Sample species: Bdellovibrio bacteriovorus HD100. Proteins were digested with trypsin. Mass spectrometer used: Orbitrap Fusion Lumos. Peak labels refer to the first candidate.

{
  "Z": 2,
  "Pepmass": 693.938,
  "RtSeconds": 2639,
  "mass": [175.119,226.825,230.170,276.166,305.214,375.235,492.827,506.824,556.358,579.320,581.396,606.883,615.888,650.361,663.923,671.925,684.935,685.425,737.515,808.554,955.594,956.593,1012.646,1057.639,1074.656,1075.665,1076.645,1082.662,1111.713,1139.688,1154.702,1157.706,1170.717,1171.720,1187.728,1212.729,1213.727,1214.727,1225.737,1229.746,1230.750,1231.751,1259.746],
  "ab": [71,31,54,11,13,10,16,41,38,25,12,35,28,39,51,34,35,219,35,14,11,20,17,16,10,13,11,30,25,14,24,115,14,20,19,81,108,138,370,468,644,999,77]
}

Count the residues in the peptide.
Length: 7 residues.

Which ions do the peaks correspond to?
y1 (175.119); y2 (276.166); y3 (375.235); y5 (579.320); y6 (650.361); b1 (737.515); b2 (808.554); b4 (1012.646); b4++ (506.824); b5 (1111.713); b5++ (556.358); b6++ (606.883); p-H2O++ (684.935); p-NH3++ (685.425); intact tag (305.214)

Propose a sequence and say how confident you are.
* [TMTpro]-K[TMTpro]AGFVTR | 0.99